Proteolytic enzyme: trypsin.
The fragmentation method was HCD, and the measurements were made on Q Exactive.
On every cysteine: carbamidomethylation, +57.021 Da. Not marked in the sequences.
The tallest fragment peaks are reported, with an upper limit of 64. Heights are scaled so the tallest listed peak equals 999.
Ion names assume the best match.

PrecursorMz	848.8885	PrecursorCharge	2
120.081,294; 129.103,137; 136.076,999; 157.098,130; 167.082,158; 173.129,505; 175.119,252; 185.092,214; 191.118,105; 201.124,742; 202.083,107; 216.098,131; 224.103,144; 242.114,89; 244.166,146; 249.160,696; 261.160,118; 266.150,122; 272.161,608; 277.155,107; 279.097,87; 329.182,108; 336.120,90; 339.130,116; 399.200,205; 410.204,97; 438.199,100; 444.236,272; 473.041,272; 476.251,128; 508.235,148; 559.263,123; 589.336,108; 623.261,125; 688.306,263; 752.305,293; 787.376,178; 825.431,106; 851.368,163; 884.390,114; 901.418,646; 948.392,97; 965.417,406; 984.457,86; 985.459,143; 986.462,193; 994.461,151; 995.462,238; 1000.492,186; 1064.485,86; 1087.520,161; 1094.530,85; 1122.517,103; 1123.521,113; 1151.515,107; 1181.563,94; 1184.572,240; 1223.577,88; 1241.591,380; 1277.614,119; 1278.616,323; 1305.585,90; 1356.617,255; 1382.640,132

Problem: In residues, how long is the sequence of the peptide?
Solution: The peptide is 14 residues long.

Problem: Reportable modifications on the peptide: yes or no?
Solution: Yes. On the peptide: oxidation on M12.

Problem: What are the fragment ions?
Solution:
- 175.119: y1
- 508.235: y3
- 623.261: y4
- 752.305: y5
- 851.368: y6
- 965.417: y7
- 1064.485: y8
- 1151.515: y9
- 1305.585: y11
- 277.155: b2
- 444.236: y3-CH4SO
- 559.263: y4-CH4SO
- 688.306: y5-CH4SO
- 787.376: y6-CH4SO
- 901.418: y7-CH4SO
- 948.392: y7-NH3
- 1000.492: y8-CH4SO
- 1087.520: y9-CH4SO
- 1184.572: y10-CH4SO
- 1241.591: y11-CH4SO
- 1356.617: y12-CH4SO
- 249.160: a2
- 224.103: int GPS-H2O
- 242.114: int GPS
- 336.120: int YDG
- 136.076: imm Y

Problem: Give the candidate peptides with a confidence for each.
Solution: LYDGPSVNVEDM[Oxidation]WR
P(correct): 95%

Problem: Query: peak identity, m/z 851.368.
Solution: m/z 851.368: y6, the last 6 residues (VEDMWR), charge 1+.

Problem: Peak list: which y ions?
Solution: y1, y3, y4, y5, y6, y7, y8, y9 and y11.

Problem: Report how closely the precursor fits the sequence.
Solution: theoretical_mz=848.8854; error=+3.6 ppm.